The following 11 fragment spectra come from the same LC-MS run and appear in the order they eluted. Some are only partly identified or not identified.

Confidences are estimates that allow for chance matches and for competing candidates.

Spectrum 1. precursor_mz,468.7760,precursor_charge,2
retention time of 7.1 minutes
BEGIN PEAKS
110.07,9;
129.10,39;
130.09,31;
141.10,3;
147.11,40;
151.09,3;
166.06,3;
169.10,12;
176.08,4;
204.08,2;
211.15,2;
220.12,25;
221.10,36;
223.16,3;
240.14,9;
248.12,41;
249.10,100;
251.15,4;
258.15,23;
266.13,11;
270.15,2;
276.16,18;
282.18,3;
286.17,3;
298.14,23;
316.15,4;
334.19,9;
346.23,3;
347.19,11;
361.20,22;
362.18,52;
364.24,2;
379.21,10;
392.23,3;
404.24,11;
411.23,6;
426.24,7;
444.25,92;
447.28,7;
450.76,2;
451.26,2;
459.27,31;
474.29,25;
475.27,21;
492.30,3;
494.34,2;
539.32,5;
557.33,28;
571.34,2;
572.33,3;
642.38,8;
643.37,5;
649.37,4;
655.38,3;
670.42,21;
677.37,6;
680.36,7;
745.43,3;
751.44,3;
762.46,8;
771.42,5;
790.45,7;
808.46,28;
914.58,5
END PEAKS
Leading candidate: not identified
Neutral mass: 935.537 Da

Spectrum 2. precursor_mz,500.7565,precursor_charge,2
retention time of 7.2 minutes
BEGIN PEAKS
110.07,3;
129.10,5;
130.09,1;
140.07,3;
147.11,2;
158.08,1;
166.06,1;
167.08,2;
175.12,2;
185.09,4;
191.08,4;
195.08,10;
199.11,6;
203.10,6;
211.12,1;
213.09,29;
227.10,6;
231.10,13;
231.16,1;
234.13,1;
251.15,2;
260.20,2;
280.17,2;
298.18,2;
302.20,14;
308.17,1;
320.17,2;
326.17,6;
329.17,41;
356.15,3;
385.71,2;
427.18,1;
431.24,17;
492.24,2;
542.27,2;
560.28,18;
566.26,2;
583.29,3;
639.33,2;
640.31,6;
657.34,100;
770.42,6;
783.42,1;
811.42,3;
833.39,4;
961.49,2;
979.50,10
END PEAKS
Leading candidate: no peptide assigned
Neutral mass: 999.498 Da

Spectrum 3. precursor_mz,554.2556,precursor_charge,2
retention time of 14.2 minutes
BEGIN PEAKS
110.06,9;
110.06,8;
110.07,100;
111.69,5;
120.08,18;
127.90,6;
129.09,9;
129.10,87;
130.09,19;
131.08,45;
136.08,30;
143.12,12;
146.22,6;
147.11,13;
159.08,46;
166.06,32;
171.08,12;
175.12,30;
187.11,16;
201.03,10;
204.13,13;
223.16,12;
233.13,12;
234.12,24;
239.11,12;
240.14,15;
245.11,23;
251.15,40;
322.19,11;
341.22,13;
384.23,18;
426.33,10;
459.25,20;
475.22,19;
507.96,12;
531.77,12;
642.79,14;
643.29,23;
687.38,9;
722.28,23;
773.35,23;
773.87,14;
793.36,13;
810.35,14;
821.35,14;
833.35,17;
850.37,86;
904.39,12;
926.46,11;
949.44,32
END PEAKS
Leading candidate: SAVGFEYQGK + a sodium ion in place of a proton (+21.982 Da) (site open), fairly confident
Protein match: Src substrate cortactin (CTTN, Q14247); Neutral mass: 1106.497 Da
Identified fragments: 129.10 y1-H2O, 850.37 y7, 159.08 b2, 131.08 a2, 949.44 y8, 136.08 Y immonium, 130.09 y1-NH3, 475.22 y8^2, 120.08 F immonium, 833.35 y7-NH3, 187.11 y2-NH3, 240.14 b3-H2O, 147.11 y1, 204.13 y2, 793.36 y6, 904.39 b8

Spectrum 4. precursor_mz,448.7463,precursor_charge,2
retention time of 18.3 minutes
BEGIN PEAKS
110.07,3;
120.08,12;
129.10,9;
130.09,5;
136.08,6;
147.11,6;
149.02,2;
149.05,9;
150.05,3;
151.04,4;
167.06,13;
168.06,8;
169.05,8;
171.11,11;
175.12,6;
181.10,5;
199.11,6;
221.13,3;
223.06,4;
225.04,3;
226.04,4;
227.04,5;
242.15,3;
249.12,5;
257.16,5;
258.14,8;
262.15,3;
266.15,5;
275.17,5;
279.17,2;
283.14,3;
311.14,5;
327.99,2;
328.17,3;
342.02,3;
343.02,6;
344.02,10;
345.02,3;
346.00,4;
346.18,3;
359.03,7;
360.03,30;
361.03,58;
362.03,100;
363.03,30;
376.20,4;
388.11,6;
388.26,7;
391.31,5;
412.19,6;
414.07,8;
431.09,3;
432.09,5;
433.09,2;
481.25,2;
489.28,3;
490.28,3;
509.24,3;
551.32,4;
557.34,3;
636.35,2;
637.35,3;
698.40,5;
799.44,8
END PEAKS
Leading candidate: PTFYLQK, confident
Molecular formula: C44H65N9O11; Monoisotopic mass: 895.4804 Da; Error: -2.6 ppm; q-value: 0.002; Protein match: Acyl-CoA dehydrogenase family member 11 (ACAD11, Q709F0); Residues: 56-62; Neutral mass: 895.478 Da; Peptide ends: one end was not made by the enzyme; Residues the ladder does not order: none
Identified fragments: 120.08 F immonium, 171.11 a2, 129.10 y1-H2O, 258.14 y2-NH3, 799.44 y6, 388.26 y3, 136.08 Y immonium, 147.11 y1, 199.11 b2, 181.10 b2-H2O, 275.17 y2, 698.40 y5, 257.16 y2-H2O, 130.09 y1-NH3, 551.32 y4, 328.17 b3-H2O, 346.18 b3, 509.24 b4, 481.25 a4

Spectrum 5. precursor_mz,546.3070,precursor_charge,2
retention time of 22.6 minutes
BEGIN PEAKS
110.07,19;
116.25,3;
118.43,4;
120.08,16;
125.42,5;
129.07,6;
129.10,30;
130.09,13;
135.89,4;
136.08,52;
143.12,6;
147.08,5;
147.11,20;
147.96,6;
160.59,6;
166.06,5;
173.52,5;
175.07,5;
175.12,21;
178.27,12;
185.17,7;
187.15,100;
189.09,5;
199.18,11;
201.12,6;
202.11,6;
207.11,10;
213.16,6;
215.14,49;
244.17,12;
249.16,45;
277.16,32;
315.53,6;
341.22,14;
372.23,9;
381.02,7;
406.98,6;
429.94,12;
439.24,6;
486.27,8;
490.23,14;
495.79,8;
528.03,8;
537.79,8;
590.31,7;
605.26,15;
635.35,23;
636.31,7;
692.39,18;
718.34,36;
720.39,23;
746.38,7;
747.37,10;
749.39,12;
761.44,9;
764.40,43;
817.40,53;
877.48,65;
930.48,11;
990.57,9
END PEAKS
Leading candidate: TLIEAGLPQK and a sodium ion in place of a proton (+21.982 Da), position not fixed by the fragments, fairly confident
Protein match: Heterogeneous nuclear ribonucleoprotein R (HNRNPR, O43390); Residues: 32-41; Neutral mass: 1090.599 Da
Identified fragments: 187.15 a2, 877.48 y8, 215.14 b2, 764.40 y7, 129.10 y1-H2O, 720.39 b7, 147.11 y1, 692.39 a7, 130.09 y1-NH3, 747.37 y7-NH3, 990.57 y9, 372.23 y3, 495.79 y9^2, 537.79 prec-NH3^2, 746.38 y7-H2O, 439.24 y8^2

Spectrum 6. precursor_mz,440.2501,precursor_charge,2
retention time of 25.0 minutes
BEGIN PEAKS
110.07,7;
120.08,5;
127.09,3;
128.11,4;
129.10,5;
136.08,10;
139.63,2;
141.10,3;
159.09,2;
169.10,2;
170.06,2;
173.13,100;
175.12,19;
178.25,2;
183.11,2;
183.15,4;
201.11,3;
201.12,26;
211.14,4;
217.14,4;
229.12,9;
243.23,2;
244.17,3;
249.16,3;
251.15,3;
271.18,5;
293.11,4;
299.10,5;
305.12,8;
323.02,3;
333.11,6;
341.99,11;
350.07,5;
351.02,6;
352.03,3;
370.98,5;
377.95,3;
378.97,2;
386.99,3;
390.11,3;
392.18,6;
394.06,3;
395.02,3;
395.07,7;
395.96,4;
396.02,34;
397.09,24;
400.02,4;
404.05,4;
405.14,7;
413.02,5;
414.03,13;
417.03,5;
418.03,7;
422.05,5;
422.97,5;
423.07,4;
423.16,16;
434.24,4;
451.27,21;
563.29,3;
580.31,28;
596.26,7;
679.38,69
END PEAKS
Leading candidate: SLVEIYR, fairly confident
Molecular formula: C40H66N10O12; Monoisotopic mass: 878.4862 Da; Error: -0.6 ppm; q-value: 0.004; Protein match: CLIP-associating protein 1 (CLASP1, Q7Z460); Residues: 190-196; Neutral mass: 878.486 Da; Peptide ends: one end was not made by the enzyme; Residues the ladder does not order: S1-L2, I5-Y6
Identified fragments: 173.13 a2, 679.38 y5, 580.31 y4, 201.12 b2, 451.27 y3, 175.12 y1, 136.08 Y immonium, 229.12 VE internal, 434.24 y3-NH3, 563.29 y4-NH3, 183.11 b2-H2O

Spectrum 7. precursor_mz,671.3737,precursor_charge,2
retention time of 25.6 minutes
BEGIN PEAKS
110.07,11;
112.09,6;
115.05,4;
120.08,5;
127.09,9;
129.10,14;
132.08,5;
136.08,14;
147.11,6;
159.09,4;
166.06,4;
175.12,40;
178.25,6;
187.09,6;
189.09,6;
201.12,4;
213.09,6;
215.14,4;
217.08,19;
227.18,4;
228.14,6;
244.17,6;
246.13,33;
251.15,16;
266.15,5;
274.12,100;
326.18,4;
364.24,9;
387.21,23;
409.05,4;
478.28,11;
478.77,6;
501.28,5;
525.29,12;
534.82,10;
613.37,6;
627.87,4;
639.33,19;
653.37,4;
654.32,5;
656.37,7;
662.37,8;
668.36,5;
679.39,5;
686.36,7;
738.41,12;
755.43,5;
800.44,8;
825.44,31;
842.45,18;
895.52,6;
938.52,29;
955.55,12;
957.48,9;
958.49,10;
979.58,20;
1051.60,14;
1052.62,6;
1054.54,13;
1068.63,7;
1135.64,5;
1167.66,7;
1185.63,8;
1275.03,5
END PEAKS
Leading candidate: SWILSVNPNRR, confident
Molecular formula: C59H96N20O16; Monoisotopic mass: 1340.7313 Da; Error: +1.1 ppm; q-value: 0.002; Protein match: Testis-expressed protein 10 (TEX10, Q9NXF1); Residues: 207-217; Neutral mass: 1340.733 Da; Peptide ends: one end was not made by the enzyme; Residues the ladder does not order: P8-R10
Identified fragments: 274.12 b2, 175.12 y1, 246.13 a2, 825.44 y7-NH3, 938.52 y8-NH3, 387.21 b3, 639.33 y5-NH3, 842.45 y7, 1051.60 y9-NH3, 525.29 y4-NH3, 955.55 y8, 738.41 y6-NH3, 478.28 y8^2, 534.82 y9^2, 800.44 b7, 662.37 prec-H2O^2, 1068.63 y9, 1167.66 b10, 656.37 y5, 112.09 R-NH3 immonium, 755.43 y6, 227.18 IL internal, 627.87 y10^2, 159.09 W immonium, 201.12 LS internal

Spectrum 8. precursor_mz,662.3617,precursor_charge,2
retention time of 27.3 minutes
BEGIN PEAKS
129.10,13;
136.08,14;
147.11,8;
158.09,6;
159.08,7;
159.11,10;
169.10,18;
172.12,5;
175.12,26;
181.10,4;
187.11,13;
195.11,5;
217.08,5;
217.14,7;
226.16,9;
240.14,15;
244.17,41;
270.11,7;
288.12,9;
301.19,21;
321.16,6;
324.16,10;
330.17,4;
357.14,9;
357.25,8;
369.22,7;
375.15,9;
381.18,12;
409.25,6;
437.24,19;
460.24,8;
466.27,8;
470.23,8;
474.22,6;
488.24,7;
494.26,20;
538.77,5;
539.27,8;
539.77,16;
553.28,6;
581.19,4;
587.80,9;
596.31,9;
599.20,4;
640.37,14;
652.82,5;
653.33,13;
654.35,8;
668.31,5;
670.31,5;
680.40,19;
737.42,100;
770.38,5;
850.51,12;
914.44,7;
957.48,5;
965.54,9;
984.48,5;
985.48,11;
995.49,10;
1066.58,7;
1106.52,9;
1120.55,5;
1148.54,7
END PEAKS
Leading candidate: VSATDLPPE(cam)LPK, leaning
Neutral mass: 1322.709 Da
Identified fragments: 737.42 y6, 244.17 y2, 494.26 LPPE(cam) internal, 169.10 b2-H2O, 240.14 b3-H2O, 640.37 y5, 187.11 b2, 129.10 y1-H2O, 850.51 y7, 381.18 PPE(cam) internal, 159.11 a2, 226.16 y2-H2O, 375.15 SATD internal, 965.54 y8, 288.12 ATD internal, 357.25 y3, 147.11 y1, 270.11 ATD-H2O internal, 1066.58 y9, 369.22 y6^2, 474.22 b5, 330.17 TDL internal

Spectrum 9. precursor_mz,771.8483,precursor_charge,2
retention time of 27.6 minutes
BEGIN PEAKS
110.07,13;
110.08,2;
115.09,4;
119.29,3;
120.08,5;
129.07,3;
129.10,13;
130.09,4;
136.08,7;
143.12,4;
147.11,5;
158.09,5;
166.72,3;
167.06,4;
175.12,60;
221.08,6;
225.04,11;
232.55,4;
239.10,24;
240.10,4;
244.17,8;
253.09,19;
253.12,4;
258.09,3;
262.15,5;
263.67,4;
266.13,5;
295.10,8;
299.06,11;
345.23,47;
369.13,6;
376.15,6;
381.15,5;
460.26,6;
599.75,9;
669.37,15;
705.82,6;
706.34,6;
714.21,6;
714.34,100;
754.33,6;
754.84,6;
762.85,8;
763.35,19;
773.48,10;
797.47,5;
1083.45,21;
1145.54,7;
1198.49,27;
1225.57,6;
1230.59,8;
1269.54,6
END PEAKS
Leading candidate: DHQYQFLEDAVR with a sodium ion in place of a proton (+21.982 Da) (unlocalised), fairly confident
Protein match: Transcription intermediary factor 1-beta (TRIM28, Q13263); Residues: 239-250; Neutral mass: 1541.682 Da
Identified fragments: 714.34 y11^2, 175.12 y1, 345.23 y3, 1198.49 b9, 1083.45 b8, 763.35 prec-NH3^2, 253.09 b2, 110.07 H immonium, 599.75 b9^2, 762.85 prec-H2O^2, 136.08 Y immonium, 460.26 y4, 705.82 y11-NH3^2, 381.15 b3, 266.13 HQ internal, 158.09 y1-NH3, 120.08 F immonium

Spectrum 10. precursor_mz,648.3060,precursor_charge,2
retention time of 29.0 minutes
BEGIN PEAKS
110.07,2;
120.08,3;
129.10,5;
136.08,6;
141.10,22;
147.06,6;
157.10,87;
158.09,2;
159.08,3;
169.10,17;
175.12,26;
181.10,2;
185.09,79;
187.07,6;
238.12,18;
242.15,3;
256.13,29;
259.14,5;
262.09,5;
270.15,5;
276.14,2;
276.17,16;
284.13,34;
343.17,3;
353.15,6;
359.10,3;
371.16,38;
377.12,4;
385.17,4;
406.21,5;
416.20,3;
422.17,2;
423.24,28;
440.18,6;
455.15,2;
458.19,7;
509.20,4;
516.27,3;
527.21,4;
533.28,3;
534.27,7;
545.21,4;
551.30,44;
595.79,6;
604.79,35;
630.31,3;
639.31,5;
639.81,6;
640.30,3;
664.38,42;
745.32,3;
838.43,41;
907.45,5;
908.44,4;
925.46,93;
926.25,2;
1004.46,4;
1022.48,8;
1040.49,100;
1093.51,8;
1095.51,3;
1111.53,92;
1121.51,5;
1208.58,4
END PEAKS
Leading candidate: ASPDASCIQFTR, leaning
Neutral mass: 1294.597 Da
Identified fragments: 1040.49 y9, 925.46 y8, 157.10 SP-CO internal, 185.09 SP internal, 551.30 y4, 664.38 y5, 371.16 b4, 284.13 PDA internal, 256.13 b3, 423.24 y3, 175.12 y1, 238.12 b3-H2O, 276.17 y2, 1022.48 y9-H2O, 1093.51 a11, 534.27 y4-NH3, 353.15 b4-H2O, 639.81 prec-H2O^2 iso1, 187.07 DA internal, 639.31 prec-H2O^2, 259.14 y2-NH3, 1121.51 b11, 262.09 ASC internal, 907.45 y8-H2O, 406.21 y3-NH3, 908.44 y8-NH3, 377.12 DASC internal, 533.28 y4-H2O, 120.08 F immonium, 745.32 b8, 242.15 IQ internal, 159.08 b2, 343.17 a4, 158.09 y1-NH3, 276.14 QF internal

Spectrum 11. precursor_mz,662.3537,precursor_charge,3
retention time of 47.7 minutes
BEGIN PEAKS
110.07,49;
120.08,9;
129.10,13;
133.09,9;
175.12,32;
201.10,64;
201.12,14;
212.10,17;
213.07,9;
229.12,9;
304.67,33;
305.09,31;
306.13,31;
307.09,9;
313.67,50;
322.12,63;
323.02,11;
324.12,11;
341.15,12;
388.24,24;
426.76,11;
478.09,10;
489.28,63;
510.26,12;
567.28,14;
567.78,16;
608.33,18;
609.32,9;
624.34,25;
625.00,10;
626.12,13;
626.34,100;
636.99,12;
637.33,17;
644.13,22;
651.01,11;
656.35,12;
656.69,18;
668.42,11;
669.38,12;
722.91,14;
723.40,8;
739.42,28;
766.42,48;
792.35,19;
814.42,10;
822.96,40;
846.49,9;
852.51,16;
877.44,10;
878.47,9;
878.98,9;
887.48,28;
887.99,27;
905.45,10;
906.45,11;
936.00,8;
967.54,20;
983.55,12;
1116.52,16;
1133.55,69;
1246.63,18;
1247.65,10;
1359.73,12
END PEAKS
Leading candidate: none found
Neutral mass: 1984.039 Da

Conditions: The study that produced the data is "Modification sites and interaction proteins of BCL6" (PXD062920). Organism(s): Homo sapiens. The study maps post-translational modification sites of the transcriptional repressor BCL6 and identifies its interacting proteins. BCL6 immunocomplexes were separated by gel, and the BCL6 band was excised and analysed by mass spectrometry. Sample conditions: material: BCL6 immunocomplex gel band; extract: BCL6 immunoprecipitation, in-gel trypsin digest; treatment: bait: BCL6. The peptides come from proteins digested with trypsin. Which instrument and fragmentation? Orbitrap Fusion Lumos and HCD.